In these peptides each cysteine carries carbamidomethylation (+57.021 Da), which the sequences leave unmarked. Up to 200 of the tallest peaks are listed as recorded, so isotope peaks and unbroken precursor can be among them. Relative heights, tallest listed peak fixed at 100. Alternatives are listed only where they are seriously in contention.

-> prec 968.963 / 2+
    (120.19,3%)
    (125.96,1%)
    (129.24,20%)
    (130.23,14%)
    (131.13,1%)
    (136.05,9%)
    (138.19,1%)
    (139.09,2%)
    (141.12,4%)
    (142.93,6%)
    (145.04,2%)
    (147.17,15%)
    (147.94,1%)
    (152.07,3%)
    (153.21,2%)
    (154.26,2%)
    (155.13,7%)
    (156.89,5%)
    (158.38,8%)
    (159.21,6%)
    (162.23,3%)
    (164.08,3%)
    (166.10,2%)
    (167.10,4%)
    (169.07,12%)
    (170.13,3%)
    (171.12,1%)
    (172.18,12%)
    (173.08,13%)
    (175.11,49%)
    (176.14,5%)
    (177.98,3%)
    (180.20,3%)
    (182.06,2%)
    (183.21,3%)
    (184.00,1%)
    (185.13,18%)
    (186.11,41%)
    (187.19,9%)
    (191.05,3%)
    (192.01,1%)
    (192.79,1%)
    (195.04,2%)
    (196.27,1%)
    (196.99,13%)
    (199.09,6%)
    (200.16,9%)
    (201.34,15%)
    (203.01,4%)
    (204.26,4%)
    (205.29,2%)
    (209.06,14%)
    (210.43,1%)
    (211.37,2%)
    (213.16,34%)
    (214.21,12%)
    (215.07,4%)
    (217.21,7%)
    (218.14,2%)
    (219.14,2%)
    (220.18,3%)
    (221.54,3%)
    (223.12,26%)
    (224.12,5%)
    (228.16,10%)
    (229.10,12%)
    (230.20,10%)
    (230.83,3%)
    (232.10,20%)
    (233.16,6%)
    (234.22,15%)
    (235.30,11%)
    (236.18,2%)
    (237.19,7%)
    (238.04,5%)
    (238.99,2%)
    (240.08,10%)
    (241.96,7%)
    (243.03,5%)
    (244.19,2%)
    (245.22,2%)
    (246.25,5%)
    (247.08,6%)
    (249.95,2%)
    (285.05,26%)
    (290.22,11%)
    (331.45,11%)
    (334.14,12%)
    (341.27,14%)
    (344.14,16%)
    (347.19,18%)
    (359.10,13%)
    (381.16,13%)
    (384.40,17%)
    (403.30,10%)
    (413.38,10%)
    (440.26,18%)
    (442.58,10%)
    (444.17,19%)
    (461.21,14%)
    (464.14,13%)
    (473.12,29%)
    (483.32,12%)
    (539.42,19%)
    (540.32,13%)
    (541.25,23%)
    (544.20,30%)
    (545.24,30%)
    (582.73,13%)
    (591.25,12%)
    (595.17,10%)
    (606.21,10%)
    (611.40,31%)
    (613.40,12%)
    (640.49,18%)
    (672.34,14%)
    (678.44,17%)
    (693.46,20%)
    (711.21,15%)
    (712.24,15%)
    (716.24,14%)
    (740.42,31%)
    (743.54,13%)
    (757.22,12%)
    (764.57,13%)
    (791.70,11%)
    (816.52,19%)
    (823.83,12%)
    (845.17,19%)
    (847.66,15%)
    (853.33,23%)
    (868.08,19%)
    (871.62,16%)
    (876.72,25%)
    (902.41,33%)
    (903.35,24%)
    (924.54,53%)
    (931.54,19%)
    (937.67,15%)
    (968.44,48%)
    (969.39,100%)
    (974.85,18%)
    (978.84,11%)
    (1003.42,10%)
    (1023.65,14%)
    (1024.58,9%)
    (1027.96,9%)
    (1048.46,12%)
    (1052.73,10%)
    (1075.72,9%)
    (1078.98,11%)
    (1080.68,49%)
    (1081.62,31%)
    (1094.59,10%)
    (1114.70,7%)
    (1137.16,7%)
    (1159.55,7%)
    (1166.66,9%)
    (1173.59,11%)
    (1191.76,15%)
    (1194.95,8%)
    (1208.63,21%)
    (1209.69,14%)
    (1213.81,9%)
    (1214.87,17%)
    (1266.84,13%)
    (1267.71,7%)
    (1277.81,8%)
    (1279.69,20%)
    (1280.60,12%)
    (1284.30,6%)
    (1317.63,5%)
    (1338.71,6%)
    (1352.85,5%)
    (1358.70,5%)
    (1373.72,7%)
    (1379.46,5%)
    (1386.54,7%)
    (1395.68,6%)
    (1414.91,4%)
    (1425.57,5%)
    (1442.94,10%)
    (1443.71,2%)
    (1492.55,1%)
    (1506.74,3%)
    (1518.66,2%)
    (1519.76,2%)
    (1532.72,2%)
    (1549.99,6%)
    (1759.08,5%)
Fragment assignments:
  175.11 y1+ +R
  290.22 y2+ +D
  403.30 y3+ +L
  540.32 y4+ +H
  611.40 y5+ +A
  740.42 y6+ +E
  924.54 y8+ +AI
  1023.65 y9+ +V
  1080.68 y10+ +G
  1208.63 y11+ +Q
  1279.69 y12+ +A
  640.49 y12++
  876.72 y16++
  186.11 b2+ +AN
  169.07 b2-NH3+
  381.16 b4-NH3+
  711.21 b7-H2O+
  712.24 b7-NH3+
  1506.74 a15+
  1024.58 y9+ M+1
  1081.62 y10+ M+1
  1209.69 y11+ M+1
  1280.60 y12+ M+1
Proposed peptide: ANPDMEAQGVAIEAHLDR (0.99)
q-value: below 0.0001

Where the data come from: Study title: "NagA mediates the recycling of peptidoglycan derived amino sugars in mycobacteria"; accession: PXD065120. Taxonomy: Mycolicibacterium smegmatis. Sample conditions: material: whole cells; medium: Middlebrook 7H9; time: mid-exponential phase (OD600 0.8); genotype: wild type. The proteins had been digested by trypsin. The mass spectrometer was Orbitrap Fusion. Low-resolution MS/MS; allow 0.5 m/z on fragment masses.